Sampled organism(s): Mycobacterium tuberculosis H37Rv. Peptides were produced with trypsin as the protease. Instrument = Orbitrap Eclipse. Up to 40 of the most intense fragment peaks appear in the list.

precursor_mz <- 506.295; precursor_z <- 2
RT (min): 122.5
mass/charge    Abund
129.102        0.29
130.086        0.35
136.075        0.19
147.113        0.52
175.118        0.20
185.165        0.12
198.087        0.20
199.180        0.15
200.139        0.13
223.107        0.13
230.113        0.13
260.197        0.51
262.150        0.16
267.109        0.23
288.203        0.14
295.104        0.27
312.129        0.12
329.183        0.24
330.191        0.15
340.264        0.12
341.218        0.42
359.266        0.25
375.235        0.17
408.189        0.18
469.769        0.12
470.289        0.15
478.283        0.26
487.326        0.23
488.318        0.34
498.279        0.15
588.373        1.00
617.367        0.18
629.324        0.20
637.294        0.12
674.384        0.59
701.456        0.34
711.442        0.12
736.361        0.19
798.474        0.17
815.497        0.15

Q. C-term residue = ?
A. R (arginine).

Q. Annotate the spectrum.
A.
ion	m/z
y1	175.118
y2	262.150
y6-NH3²⁺	329.183
y3	375.235
y4	488.318
y5	617.367
y6	674.384

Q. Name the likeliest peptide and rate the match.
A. [-17.0265]-QLIGEIISR
ID confidence: 0.99